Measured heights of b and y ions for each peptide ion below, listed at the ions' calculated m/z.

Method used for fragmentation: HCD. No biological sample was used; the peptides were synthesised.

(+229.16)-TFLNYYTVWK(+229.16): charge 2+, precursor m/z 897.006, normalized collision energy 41
- 331.218/100 (b1)
- 376.276/76 (y1)
- 478.286/97 (b2)
- 562.355/92 (y2)
- 591.370/61 (b3)
- 661.423/29 (y3)
- 705.413/97 (b4)
- 762.471/26 (y4)
- 868.477/50 (b5)
- 925.534/19 (y5)
- 1031.540/29 (b6)
- 1088.598/18 (y6)
- 1132.588/22 (b7)
- 1202.641/4 (y7)
- 1231.656/3 (b8)
- 1315.725/2 (y8)

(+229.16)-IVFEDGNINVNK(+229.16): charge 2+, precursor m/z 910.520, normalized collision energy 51
- 343.254/100 (b1)
- 376.276/15 (y1)
- 442.323/44 (b2)
- 490.319/8 (y2)
- 589.391/15 (b3)
- 718.434/6 (b4)
- 833.461/12 (b5)
- 890.482/4 (b6)
- 1004.525/5 (b7)

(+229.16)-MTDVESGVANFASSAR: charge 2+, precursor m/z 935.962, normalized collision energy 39
- 175.119/39 (y1)
- 246.156/8 (y2)
- 361.211/45 (b1)
- 420.220/9 (y4)
- 462.258/14 (b2)
- 491.257/9 (y5)
- 577.285/100 (b3)
- 638.326/7 (y6)
- 676.354/18 (b4)
- 752.369/5 (y7)
- 805.396/22 (b5)
- 823.406/9 (y8)
- 892.428/6 (b6)
- 922.474/3 (y9)
- 949.450/24 (b7)
- 979.496/9 (y10)
- 1048.518/14 (b8)
- 1066.528/21 (y11)
- 1119.555/9 (b9)
- 1195.570/13 (y12)
- 1233.598/8 (b10)
- 1294.639/33 (y13)
- 1380.667/2 (b11)
- 1409.666/7 (y14)
- 1451.704/2 (b12)
- 1510.713/12 (y15)
- 1696.805/3 (b15)

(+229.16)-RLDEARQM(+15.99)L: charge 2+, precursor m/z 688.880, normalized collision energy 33
- 386.271/30 (b1)
- 485.785/20 (b6++)
- 549.815/10 (b7++)
- 614.382/100 (b3)
- 623.332/20 (b8++)
- 634.334/40 (y5)
- 743.425/40 (b4)
- 763.377/40 (y6)

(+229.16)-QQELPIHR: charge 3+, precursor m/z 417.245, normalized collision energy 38
- 156.593/2 (y2++)
- 175.119/50 (y1)
- 261.661/23 (y4++)
- 312.178/32 (y2)
- 358.229/51 (b1)
- 425.262/24 (y3)
- 486.287/73 (b2)
- 522.315/100 (y4)
- 615.330/62 (b3)
- 635.399/4 (y5)
- 728.414/4 (b4)